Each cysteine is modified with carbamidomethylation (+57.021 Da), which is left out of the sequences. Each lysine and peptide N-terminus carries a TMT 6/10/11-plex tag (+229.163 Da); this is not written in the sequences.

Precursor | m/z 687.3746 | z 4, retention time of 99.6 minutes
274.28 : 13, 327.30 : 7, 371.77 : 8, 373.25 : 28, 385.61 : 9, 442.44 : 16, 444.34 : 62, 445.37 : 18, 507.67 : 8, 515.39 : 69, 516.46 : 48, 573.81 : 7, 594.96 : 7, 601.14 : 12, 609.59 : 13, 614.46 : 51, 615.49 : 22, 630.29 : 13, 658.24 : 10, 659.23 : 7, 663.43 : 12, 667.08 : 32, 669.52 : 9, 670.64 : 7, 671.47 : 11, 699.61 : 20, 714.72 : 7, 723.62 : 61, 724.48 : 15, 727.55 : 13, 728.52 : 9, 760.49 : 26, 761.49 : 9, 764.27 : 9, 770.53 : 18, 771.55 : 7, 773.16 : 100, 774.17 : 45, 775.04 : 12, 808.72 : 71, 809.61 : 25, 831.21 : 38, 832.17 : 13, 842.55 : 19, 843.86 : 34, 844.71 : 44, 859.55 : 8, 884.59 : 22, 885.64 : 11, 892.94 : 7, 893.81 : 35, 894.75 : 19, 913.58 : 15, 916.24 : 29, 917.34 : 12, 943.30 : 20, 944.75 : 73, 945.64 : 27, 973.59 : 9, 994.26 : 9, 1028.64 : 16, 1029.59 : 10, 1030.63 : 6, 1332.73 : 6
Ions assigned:
  594.96 y10++
  831.21 y14++
  916.24 y16++ +GI
  944.75 y17++ +G
  630.29 y17+++
  994.26 y18++ +V
  663.43 y18+++
  444.34 b2 +TL
  515.39 b3 +A
  760.49 b6 +SSA
  859.55 b7 +V
  973.59 b9 +GG
  658.24 b12++ +ILD
  723.62 b13++ +M
  671.47 b5-H2O
  714.72 b13-H2O++
  445.37 b2 M+1
  761.49 b6 M+1
Top candidate: TLASSAVGGILDMIHHVEETAPLR
ID confidence: very strong
Chemical formula: C117[13C]4H201N32[15N]O37S
Monoisotopic mass: 2745.4686 Da
Precursor mass error: +0.2 ppm
Intensity explained: 33%
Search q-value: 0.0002
Order not fixed by the main ion series: T1-L2, S4-A6, L11-D12, H15-R24

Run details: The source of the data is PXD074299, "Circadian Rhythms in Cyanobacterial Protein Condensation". Sample organism: Synechococcus elongatus PCC 7942 = FACHB-805. Experimental condition: strain: PCC 7942; time: dawn; extract: soluble supernatant fraction. Protease used: trypsin. Fragmentation: CID; instrument: Orbitrap Fusion Lumos. The fragment scans are low resolution (about ±0.5 m/z).